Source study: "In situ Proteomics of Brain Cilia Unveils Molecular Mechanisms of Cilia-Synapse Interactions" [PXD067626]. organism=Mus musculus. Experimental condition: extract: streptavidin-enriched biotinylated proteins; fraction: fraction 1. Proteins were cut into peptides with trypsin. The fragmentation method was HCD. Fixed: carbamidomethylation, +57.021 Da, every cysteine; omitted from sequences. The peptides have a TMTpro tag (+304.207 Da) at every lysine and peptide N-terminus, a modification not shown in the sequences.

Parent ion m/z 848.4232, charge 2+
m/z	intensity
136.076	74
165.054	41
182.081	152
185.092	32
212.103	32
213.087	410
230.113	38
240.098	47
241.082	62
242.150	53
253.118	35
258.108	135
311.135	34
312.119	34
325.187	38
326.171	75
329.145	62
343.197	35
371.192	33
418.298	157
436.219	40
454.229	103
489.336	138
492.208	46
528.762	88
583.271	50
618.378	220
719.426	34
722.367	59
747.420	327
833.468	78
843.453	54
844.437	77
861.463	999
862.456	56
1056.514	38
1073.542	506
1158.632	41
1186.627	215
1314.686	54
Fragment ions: 182.08 y1, 253.12 y2, 418.30 b1, 489.34 b2, 618.38 b3, 747.42 b4, 861.46 b5, 1073.54 b7, 1186.63 b8, 1314.69 b9, 492.21 y4-H2O, 843.45 b5-H2O, 844.44 b5-NH3, 1056.51 b7-NH3, 719.43 a4, 833.47 a5, 1158.63 a8, 185.09 internal-PD-CO, 212.10 internal-NP, 213.09 internal-PD, 230.11 internal-QE-CO, 240.10 internal-QE-H2O, 242.15 internal-LQ, 258.11 internal-QE, 311.14 internal-QEA-H2O, 326.17 internal-PDL, 329.15 internal-QEA, 371.19 internal-LQE, 454.23 internal-PDLQ, 583.27 internal-PDLQE, 136.08 Imm-Y
Interpretation: LAEENPDLQEAY
Match probability: 0.99
Modified residues: only the fixed ones | Elemental formula: C68[13C]7H115N15[15N]2O27 | Calculated mass: 1694.8324 Da | Matched intensity: 91% | Bond coverage: 10 of 11 | Protein: Ganglioside-induced differentiation-associated protein 1 (Gdap1, O88741) | Taxon: Mus musculus | Neutral mass: 1694.832 Da